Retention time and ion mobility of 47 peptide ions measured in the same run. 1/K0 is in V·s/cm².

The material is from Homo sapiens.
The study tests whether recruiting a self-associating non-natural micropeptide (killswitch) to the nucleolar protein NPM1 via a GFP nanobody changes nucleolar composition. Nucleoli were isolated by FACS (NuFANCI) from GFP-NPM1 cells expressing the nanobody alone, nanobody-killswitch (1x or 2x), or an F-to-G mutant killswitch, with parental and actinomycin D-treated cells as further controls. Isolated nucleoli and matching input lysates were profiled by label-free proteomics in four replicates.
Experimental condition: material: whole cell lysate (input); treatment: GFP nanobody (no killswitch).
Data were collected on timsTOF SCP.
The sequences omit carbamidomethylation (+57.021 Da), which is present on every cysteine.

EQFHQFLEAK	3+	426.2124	27.0	0.782
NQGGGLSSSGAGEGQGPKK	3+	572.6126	11.3	0.858
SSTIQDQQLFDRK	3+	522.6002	24.6	0.793
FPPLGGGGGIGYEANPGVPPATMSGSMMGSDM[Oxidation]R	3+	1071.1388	47.3	1.113
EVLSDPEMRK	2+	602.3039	17.5	0.911
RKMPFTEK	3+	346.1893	13.1	0.664
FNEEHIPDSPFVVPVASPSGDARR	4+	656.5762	40.5	0.937
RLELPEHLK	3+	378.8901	23.9	0.711
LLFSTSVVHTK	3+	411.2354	32.5	0.737
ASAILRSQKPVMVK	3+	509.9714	20.1	0.863
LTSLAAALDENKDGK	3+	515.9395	30.1	0.860
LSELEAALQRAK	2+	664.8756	31.8	1.021
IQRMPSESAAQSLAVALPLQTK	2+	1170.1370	42.9	1.291
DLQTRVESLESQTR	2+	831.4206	30.7	1.091
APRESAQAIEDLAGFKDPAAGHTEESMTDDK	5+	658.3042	35.4	0.970
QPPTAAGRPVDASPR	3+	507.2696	14.2	0.862
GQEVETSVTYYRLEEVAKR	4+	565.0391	32.7	0.834
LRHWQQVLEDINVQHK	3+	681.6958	34.3	0.913
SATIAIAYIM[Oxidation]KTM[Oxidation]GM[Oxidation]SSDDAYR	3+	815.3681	29.7	1.041
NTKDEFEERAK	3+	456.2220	11.9	0.754
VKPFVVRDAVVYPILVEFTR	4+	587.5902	54.9	0.904
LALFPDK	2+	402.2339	34.5	0.747
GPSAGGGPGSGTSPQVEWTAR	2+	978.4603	27.4	1.122
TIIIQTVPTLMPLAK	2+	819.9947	53.6	1.084
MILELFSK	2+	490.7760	46.9	0.822
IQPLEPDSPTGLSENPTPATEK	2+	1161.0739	33.3	1.266
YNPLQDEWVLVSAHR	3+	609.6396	45.1	0.876
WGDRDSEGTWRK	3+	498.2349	15.5	0.802
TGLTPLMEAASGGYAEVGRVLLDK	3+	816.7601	59.3	1.059
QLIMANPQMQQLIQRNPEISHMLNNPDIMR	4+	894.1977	53.2	1.043
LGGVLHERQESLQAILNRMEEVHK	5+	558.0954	41.8	0.811
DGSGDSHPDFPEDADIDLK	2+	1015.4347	35.1	1.165
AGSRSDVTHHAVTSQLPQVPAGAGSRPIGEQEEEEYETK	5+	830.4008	28.6	1.071
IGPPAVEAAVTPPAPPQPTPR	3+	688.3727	38.2	0.953
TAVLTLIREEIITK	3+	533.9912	47.9	0.794
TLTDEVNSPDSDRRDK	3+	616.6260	14.8	0.827
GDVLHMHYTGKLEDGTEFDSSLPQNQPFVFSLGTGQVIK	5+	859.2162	50.7	1.091
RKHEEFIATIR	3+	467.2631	18.5	0.805
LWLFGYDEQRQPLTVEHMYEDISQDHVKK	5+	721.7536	48.1	0.959
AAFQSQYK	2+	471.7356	15.0	0.814
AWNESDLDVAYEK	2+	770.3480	33.8	1.033
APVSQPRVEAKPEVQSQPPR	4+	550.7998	18.3	0.908
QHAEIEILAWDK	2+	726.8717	39.8	1.002
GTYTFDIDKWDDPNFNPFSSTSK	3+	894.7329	51.6	0.957
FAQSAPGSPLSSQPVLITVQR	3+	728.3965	42.6	0.969
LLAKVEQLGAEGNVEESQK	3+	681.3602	28.6	0.974
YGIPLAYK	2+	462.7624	33.7	0.801